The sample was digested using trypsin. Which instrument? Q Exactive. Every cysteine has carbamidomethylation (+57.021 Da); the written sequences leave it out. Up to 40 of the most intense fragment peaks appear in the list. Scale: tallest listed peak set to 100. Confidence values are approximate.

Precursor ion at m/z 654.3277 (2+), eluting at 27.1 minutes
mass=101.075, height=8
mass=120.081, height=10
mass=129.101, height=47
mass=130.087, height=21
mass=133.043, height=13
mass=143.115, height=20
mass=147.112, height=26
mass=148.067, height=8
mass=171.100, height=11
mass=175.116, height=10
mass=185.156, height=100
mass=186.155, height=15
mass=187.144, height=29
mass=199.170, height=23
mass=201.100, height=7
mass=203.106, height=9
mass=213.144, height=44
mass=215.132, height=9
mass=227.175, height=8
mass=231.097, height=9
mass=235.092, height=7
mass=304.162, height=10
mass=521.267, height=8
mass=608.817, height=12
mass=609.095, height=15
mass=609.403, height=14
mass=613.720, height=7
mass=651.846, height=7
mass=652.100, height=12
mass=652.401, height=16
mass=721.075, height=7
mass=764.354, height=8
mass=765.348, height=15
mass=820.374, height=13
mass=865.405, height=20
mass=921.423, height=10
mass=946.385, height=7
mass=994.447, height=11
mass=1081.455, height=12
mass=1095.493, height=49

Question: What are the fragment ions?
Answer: 129.101 y1-H2O | 130.087 y1-NH3 | 147.112 y1 | 521.267 y4 | 764.354 y6 | 865.405 y7 | 994.447 y8 | 1095.493 y9

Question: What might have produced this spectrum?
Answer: VITETNESWTK
Estimated confidence: near certain, 99%

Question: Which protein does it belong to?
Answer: inorganic diphosphatase (GSMUA_178020.1, A0A804JMM6, Musa acuminata), residues 274 to 284 (other genes whose proteins hold it: 1).

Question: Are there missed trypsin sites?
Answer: No missed sites.

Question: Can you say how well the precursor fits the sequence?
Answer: By calculation the m/z is 654.3275, which means an error of +0.3 ppm.

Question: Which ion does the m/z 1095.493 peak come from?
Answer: The peak at m/z 1095.493 is the ion y9, which here means the last 9 residues (TETNESWTK), charge 1+.